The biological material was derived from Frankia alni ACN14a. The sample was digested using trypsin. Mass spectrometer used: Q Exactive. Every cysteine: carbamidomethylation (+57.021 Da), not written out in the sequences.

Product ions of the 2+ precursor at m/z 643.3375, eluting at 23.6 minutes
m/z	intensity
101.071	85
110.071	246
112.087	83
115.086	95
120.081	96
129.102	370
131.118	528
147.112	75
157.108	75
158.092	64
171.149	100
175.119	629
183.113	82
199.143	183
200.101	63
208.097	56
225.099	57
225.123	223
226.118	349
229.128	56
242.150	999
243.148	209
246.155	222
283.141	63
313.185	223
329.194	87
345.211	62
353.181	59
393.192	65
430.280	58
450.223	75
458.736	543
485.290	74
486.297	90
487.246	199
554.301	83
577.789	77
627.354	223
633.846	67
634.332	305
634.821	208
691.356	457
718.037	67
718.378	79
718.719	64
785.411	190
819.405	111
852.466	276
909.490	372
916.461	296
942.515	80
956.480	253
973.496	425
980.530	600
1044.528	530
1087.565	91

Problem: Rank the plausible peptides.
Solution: LQAGPQGGAIM[Oxidation]AR, firm, 99%

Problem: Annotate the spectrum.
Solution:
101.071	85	immonium Q
110.071	246	unknown
112.087	83	immonium R-NH3
115.086	95	unknown
120.081	96	unknown
129.102	370	unknown
131.118	528	unknown
147.112	75	unknown
157.108	75	y1-H2O
158.092	64	y1-NH3
171.149	100	unknown
175.119	629	y1
183.113	82	unknown
199.143	183	unknown
200.101	63	int QA
208.097	56	unknown
225.099	57	unknown
225.123	223	b2-NH3
226.118	349	int PQ
229.128	56	y2-NH3
242.150	999	b2
243.148	209	unknown
246.155	222	y2
283.141	63	int GPQ
313.185	223	b3
329.194	87	y3-CH4SO
345.211	62	unknown
353.181	59	b4-NH3
393.192	65	y3
430.280	58	unknown
450.223	75	y9-NH3^2
458.736	543	y9^2
485.290	74	unknown
486.297	90	unknown
487.246	199	y10^2
554.301	83	unknown
577.789	77	unknown
627.354	223	y7-CH4SO
633.846	67	unknown
634.332	305	y6
634.821	208	parent-NH3^2
691.356	457	y7
718.037	67	unknown
718.378	79	unknown
718.719	64	unknown
785.411	190	unknown
819.405	111	y8
852.466	276	y9-CH4SO
909.490	372	y10-CH4SO
916.461	296	y9
942.515	80	unknown
956.480	253	y10-NH3
973.496	425	y10
980.530	600	y11-CH4SO
1044.528	530	y11
1087.565	91	unknown

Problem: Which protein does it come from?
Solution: Oxidoreductase (FRAAL5078, Q0RFM4), residues 121 to 133.